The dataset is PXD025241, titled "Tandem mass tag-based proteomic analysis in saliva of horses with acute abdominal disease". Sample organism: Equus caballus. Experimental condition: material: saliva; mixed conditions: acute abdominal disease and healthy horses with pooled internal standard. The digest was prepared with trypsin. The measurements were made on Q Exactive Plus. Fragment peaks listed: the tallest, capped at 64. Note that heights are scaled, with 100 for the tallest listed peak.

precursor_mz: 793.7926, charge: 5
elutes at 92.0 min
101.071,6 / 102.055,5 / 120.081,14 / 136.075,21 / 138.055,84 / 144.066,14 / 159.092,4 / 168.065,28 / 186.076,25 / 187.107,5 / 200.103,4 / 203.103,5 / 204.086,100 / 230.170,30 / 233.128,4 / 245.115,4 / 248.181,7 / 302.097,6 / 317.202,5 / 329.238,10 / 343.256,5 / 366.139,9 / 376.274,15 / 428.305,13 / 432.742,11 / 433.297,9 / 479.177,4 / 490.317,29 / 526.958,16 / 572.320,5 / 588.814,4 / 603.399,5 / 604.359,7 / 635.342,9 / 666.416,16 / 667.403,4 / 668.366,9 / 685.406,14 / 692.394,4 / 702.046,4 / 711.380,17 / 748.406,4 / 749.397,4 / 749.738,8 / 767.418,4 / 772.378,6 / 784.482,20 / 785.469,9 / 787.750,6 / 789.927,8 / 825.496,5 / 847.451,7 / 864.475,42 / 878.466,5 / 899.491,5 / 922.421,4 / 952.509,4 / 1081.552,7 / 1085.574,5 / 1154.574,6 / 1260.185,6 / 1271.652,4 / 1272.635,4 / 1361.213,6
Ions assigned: nothing assigned
Proposed peptide: no reliable match
Precursor neutral mass: 3963.927 Da